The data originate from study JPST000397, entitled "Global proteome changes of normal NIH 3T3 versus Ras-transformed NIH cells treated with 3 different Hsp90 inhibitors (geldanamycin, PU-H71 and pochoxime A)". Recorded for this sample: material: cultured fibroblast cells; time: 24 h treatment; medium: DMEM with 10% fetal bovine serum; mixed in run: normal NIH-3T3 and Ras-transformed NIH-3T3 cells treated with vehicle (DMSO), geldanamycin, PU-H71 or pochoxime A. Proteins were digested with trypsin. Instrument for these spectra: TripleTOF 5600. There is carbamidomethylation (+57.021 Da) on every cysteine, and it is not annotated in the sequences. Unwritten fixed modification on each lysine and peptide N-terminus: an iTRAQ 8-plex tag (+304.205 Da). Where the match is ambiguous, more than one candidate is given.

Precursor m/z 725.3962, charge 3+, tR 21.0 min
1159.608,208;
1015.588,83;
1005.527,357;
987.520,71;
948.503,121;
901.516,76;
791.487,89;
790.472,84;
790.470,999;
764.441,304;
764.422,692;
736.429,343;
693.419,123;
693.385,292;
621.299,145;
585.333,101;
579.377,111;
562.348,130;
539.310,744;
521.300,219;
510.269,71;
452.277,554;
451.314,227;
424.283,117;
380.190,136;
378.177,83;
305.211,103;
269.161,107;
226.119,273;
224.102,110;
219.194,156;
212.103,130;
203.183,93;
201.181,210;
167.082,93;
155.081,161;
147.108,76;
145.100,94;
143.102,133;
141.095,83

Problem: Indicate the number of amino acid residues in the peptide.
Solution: It has 16 residues.

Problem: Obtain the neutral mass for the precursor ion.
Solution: First m/z − 1.00728, then × 3: 2173.167 Da.

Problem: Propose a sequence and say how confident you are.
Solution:
#1 FSPGAPSGPGPQPNQK (prob. 99%)

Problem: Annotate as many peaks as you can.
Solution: internal-PG at 155.081, internal-PN at 212.103, internal-PQ at 226.119, whole tag at 305.211, internal-PGPQ at 380.190, a1 at 424.283, y1 at 451.314, b1 at 452.277, b2-H2O at 521.300, b2 at 539.310, y2-NH3 at 562.348, y2 at 579.377, y8(2+) at 585.333, b4 at 693.385, y3 at 693.419, a5 at 736.429, b5 at 764.422, y4 at 790.472, y5-NH3 at 901.516, b7 at 948.503, b8-H2O at 987.520, b8 at 1005.527, y6 at 1015.588, b10 at 1159.608

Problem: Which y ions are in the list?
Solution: y1, y2, y3, y4, y6 and y8.

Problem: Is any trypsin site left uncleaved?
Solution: The peptide contains none.

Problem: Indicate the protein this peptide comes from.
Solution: Zyxin (Zyx, Q62523), residues 271 to 286.

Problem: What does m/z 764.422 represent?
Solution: That's b5 at m/z 764.422, in other words the first 5 residues (FSPGA), charge 1+.